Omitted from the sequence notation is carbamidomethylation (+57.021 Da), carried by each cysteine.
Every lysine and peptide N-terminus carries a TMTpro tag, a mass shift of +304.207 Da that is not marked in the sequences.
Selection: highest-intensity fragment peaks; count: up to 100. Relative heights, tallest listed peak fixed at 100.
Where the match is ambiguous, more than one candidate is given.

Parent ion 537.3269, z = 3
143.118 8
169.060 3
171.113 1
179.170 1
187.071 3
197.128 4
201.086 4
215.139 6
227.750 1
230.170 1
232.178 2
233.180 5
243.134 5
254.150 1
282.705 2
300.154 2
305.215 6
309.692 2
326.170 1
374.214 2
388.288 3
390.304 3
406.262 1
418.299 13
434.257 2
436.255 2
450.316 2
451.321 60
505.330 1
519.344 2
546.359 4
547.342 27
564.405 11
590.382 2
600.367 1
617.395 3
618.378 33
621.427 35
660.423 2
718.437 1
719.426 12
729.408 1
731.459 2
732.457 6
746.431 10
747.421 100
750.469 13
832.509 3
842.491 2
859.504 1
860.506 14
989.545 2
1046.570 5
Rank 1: LQ(+0.98)AEIEGLK, 98%
Chemical formula: C60[13C]14H126N12[15N]4O22; Precursor mass error: +0.3 ppm; Matched intensity: 87%; Backbone bonds with an ion: 8 of 8; From protein: Keratin, type II cytoskeletal 8 (KRT8, P05787); Taxon: Homo sapiens; Residues whose order the peaks leave open: none
Annotated peaks:
143.118 int(GL-CO)
169.060 int(EG-H2O)
171.113 int(GL)
187.071 int(EG)
201.086 int(Q(+0.98)A)
215.139 int(EI-CO)
243.134 int(EI)
282.705 y2^2
300.154 int(IEG)
305.215 intact tag
390.304 a1
418.299 b1
451.321 y1
519.344 a2
547.342 b2
564.405 y2
590.382 a3
600.367 b3-H2O
618.378 b3
621.427 y3
719.426 a4
729.408 b4-H2O
732.457 y4-H2O
747.421 b4
750.469 y4
832.509 a5
842.491 b5-H2O
860.506 b5
989.545 b6
1046.570 b7

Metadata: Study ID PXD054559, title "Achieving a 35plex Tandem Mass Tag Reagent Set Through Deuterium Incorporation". Taxonomy: Homo sapiens. Sample details: material: cells. Enzyme: trypsin. Dissociation method: HCD.